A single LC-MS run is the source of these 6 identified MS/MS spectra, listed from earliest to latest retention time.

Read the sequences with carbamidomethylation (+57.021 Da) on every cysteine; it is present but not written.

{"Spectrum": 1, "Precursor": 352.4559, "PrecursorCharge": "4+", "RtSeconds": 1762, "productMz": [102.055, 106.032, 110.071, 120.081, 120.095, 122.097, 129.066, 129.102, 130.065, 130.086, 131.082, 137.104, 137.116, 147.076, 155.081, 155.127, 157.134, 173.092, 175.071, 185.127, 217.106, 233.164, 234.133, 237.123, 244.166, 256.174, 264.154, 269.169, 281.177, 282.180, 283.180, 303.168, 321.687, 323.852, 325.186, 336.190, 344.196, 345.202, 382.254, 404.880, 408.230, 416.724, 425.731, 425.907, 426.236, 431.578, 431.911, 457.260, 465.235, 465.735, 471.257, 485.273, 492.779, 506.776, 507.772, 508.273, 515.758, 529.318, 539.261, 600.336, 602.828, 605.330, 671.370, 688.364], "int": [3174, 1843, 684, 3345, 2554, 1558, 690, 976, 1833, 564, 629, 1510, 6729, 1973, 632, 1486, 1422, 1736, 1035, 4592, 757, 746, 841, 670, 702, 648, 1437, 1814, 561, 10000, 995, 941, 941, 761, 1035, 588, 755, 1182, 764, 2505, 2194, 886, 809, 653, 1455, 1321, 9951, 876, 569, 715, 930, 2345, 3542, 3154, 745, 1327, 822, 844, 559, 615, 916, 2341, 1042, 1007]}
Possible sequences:
- LASR[Label:13C(6)15N(4)]PTR[Label:13C(6)15N(4)]PPEPR[Label:13C(6)15N(4)], 99%
Molecular formula: C41[13C]18H101N9[15N]12O17 | Calculated mass: 1405.7932 Da
Fragment annotation: 282.180: y2 | 508.273: y4 | 605.330: y5 | 303.168: y5^2+ | 485.273: y8^2+ | 323.852: y8^3+ | 431.911: y11^3+ | 185.127: b2 | 408.230: b11^3+ | 157.134: a2 | 244.166: a3 | 325.186: internal ASR[Label:13C(6)15N(4)] | 688.364: internal PTR[Label:13C(6)15N(4)]PPE | 102.055: imm(E)

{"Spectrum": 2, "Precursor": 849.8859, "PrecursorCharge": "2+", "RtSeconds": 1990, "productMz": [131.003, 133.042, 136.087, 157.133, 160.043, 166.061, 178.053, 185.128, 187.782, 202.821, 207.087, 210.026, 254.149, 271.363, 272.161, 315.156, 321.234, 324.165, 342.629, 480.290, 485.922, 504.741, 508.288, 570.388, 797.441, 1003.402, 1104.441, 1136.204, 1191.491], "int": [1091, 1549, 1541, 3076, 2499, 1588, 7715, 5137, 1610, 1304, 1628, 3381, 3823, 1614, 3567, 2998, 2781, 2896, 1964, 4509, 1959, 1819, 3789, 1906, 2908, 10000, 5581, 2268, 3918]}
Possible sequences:
- AISVHSTPEGCSSACK[Label:13C(6)15N(2)], 90%
Molecular formula: C61[13C]6H111N19[15N]2O26S2 | Calculated mass: 1697.7593 Da
Fragment annotation: 315.156: y2 | 1003.402: y9 | 1104.441: y10 | 1191.491: y11 | 185.128: b2 | 272.161: b3 | 508.288: b5 | 254.149: b3-18 | 157.133: a2 | 480.290: a5 | 324.165: internal SVH | 133.042: imm(C(cam))

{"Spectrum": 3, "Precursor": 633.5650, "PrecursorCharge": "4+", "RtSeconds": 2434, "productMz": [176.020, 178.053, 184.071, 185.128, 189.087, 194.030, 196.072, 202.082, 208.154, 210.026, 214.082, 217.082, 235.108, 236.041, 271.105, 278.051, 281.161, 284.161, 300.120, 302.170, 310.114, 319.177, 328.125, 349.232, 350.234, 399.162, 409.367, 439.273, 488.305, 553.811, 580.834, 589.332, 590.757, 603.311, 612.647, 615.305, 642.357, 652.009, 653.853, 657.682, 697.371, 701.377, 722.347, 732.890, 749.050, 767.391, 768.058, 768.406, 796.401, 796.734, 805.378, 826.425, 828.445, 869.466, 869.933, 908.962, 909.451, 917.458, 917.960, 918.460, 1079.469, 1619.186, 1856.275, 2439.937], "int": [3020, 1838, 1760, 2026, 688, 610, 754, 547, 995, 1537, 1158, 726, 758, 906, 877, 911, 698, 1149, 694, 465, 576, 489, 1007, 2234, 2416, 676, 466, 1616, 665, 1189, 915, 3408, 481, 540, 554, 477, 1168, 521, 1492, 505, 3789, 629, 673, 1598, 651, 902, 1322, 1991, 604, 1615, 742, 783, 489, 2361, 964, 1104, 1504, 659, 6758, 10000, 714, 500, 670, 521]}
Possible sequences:
- GSSGGSGAK[Label:13C(6)15N(2)]PSDAASEAAR[Label:13C(6)15N(4)]PATSTLNR[Label:13C(6)15N(4)], 99%
Molecular formula: C81[13C]18H167N25[15N]10O41 | Calculated mass: 2530.2366 Da
Fragment annotation: 185.128: y1 | 701.377: y6 | 869.466: y8 | 553.811: y10^2+ | 589.332: y11^2+ | 653.853: y12^2+ | 697.371: y13^2+ | 732.890: y14^2+ | 768.406: y15^2+ | 917.960: y18^2+ | 657.682: y19^3+ | 767.391: y24^3+ | 796.401: y25^3+ | 281.161: y2-18 | 908.962: y18-18^2+ | 909.451: y18-17^2+ | 214.082: b3-18 | 271.105: b4-18 | 328.125: b5-18 | 184.071: internal SGG-18 | 202.082: internal SGG | 284.161: internal STL-18 | 300.120: internal PSD | 302.170: internal STL | 796.734: y25^3+ M+1 | 918.460: y18^2+ M+1

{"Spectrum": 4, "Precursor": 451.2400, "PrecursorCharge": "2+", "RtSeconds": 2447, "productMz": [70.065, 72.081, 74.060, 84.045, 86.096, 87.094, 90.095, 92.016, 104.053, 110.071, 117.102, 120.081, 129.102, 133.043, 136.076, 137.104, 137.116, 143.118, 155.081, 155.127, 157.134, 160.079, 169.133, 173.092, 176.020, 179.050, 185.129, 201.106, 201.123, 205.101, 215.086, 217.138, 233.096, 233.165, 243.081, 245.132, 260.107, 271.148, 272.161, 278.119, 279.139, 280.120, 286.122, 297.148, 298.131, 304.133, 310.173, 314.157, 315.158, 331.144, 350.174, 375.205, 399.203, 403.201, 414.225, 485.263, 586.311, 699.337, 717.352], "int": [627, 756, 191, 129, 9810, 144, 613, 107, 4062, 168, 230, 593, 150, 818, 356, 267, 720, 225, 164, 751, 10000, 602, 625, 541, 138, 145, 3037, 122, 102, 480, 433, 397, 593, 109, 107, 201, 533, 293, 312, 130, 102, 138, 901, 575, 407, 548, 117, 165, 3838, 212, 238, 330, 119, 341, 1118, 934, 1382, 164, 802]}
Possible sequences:
- ALMTAVCK[Label:13C(6)15N(2)], 99%
Molecular formula: C31[13C]6H68N8[15N]2O11S2 | Calculated mass: 900.4652 Da
Fragment annotation: 155.127: y1 | 315.158: y2 | 414.225: y3 | 485.263: y4 | 586.311: y5 | 717.352: y6 | 185.129: b2 | 137.116: y1-18 | 297.148: y2-18 | 298.131: y2-17 | 699.337: y6-18 | 350.174: y6-18^2+ | 399.203: b4-18 | 157.134: a2 | 155.081: internal TA-18 | 173.092: internal TA | 205.101: internal MT-28 | 215.086: internal MT-18 | 217.138: internal LM-28 | 233.096: internal MT | 245.132: internal LM | 260.107: internal VC | 272.161: internal TAV | 286.122: internal MTA-18 | 304.133: internal MTA | 331.144: internal AVC | 403.201: internal MTAV | 72.081: imm(V) | 74.060: imm(T) | 86.096: imm(L/I) | 104.053: imm(M) | 133.043: imm(C(cam))

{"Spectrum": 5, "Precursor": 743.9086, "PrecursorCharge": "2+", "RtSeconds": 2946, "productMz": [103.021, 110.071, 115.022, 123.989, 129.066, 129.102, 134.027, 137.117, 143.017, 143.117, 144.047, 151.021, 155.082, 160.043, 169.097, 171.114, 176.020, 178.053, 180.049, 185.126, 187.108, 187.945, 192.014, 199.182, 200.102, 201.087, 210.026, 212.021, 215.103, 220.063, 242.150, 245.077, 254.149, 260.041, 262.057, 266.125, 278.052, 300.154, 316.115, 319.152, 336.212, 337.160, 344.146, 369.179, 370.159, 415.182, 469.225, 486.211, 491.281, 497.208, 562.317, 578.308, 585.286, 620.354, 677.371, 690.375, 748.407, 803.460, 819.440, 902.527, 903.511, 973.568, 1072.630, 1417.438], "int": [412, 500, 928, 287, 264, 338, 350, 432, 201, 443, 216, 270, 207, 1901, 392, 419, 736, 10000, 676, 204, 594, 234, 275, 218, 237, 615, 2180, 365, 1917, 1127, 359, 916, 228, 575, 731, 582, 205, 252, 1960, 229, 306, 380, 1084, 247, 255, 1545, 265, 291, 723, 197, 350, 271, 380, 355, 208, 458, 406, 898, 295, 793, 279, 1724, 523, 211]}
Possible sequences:
- VDEAVAVLQAHQAK[Label:13C(6)15N(2)], 99%
Molecular formula: C58[13C]6H107N17[15N]2O21 | Calculated mass: 1485.8031 Da
Fragment annotation: 491.281: y4 | 562.317: y5 | 690.375: y6 | 803.460: y7 | 902.527: y8 | 973.568: y9 | 1072.630: y10 | 215.103: b2 | 344.146: b3 | 415.182: b4 | 585.286: b6 | 137.117: y1-18 | 336.212: y3-18 | 187.108: a2 | 242.150: internal AVA | 300.154: internal EAV | 316.115: internal DEA | 337.160: internal QAH | 110.071: imm(H)

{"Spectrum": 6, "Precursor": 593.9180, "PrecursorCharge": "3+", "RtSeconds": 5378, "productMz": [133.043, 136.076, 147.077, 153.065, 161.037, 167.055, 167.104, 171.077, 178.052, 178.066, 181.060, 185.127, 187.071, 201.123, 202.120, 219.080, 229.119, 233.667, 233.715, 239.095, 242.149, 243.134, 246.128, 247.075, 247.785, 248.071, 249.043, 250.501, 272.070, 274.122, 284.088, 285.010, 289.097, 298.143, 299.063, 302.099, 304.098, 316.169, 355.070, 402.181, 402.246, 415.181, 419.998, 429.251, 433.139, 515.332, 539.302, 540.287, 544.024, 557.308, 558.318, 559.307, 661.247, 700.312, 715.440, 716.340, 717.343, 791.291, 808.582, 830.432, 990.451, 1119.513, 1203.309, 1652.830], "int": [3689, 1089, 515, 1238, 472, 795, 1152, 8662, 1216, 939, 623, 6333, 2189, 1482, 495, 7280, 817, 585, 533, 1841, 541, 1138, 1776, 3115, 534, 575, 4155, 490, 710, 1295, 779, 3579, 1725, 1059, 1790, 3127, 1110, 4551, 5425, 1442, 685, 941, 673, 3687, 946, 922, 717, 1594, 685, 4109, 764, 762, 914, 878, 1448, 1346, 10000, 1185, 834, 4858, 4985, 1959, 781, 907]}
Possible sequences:
- DMGEDLECLCQIMR[Label:13C(6)15N(4)], 99%
Molecular formula: C63[13C]6H116N16[15N]4O26S4 | Calculated mass: 1778.7335 Da
Fragment annotation: 185.127: y1 | 316.169: y2 | 429.251: y3 | 557.308: y4 | 717.343: y5 | 830.432: y6 | 990.451: y7 | 1119.513: y8 | 247.075: b2 | 304.098: b3 | 433.139: b4 | 661.247: b6 | 539.302: y4-18 | 540.287: y4-17 | 700.312: y5-17 | 219.080: a2 | 187.071: internal GE | 201.123: internal DL-28 | 229.119: internal DL | 242.149: internal QI | 243.134: internal LE | 246.128: internal CL-28 | 274.122: internal CL | 284.088: internal GED-18 | 289.097: internal CQ | 302.099: internal GED | 402.181: internal LCQ | 415.181: internal GEDL | 133.043: imm(C(cam))

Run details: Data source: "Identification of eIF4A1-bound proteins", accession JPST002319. Source species: Homo sapiens. The study identifies proteins bound to the translation initiation factor eIF4A1 in HEK293 cells. Lysates from unlabelled naive cells and heavy-labelled cells expressing SBP-tagged eIF4A1 were subjected to streptavidin pulldown and pooled for a single SILAC LC-MS/MS analysis. SILAC labelling (light naive, heavy SBP-eIF4A1); streptavidin pulldown from lysates; pulldowns pooled; LC-MS/MS on Q Exactive. The sample: strain: HEK293; material: cells; extract: streptavidin pulldown; silac mix: light naive cells vs heavy SBP-tagged eIF4A1-expressing cells. Proteolysis: trypsin. Source instrument: Q Exactive.